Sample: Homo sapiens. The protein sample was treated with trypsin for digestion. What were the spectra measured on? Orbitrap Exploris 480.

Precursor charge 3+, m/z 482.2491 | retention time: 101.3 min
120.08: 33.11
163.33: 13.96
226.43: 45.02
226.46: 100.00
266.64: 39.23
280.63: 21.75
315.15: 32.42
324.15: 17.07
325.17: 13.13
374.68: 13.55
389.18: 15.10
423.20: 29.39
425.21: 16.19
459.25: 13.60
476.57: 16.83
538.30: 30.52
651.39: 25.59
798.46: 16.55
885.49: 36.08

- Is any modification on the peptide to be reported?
  Negative.

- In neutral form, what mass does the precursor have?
  The expression (m/z − 1.00728) × 3 evaluates to 1443.725 Da.

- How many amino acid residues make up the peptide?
  It contains 12 residues.

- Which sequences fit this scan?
  1. HGDLHSFLLYSR - almost certain

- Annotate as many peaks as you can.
  y7 885.49, imm F 120.08, b6-H2O++ 315.15, y4 538.30, b4 423.20, y5 651.39, b5++ 280.63, b6++ 324.15, precursor-NH3+++ 476.57, y6 798.46, y3 425.21